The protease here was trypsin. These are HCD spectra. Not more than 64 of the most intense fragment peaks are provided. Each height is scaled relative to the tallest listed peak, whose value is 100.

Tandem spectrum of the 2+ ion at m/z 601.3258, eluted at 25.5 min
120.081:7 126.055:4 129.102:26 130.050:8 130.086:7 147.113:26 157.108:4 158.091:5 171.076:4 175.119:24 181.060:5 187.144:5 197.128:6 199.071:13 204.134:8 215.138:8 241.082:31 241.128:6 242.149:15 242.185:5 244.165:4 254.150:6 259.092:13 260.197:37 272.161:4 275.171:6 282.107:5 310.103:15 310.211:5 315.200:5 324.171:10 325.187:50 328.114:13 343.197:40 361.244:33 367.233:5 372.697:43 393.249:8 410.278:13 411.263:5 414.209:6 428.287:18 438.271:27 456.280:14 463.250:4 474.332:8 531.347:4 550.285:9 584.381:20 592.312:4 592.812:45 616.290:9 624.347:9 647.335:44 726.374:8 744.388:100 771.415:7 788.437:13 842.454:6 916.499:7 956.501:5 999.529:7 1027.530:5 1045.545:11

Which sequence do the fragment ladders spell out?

The precursor ion (m/z 601.3258, charge 2+) has a neutral mass of 1200.637 Da.

The y ladder begins at 19.018 (water plus a proton) and is read from the C-terminus:
y1 175.119: +156.101 = R
y ion 788.437: +613.318 = a stretch of undetermined residues
y ion 916.499: +128.062 = Q
y ion 1045.545: +129.046 = E
From the end of the y ladder to the whole peptide (MH+): 156.10 = R

b ions in order from the N-terminus, measured from a proton (1.007):
b ion 414.209: +413.202 = a stretch of undetermined residues
b ion 624.347: +210.138 = possibly L/I + P
b ion 771.415: +147.068 = F
b ion 842.454: +71.039 = A
b ion 956.501: +114.047 = N
b ion 1027.530: +71.029 = A
MH+ minus water minus the last b ion: 156.10 = R

Sequence with mass gaps: REQ(210.138 Da)FANAR.

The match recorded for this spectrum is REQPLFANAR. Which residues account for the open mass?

PL accounts for the 210.138 gap (calc. 210.137).
The whole peptide comes to 1200.636 Da, against 1200.637 measured.

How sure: 0.99
Fragment ions:
120.081 F immonium
157.108 y1-H2O
158.091 y1-NH3
175.119 y1
414.209 b3
592.312 precursor-H2O++
592.812 precursor-NH3++
624.347 b5
771.415 b6
788.437 y7
842.454 b7
916.499 y8
956.501 b8
1027.530 b9
1045.545 y9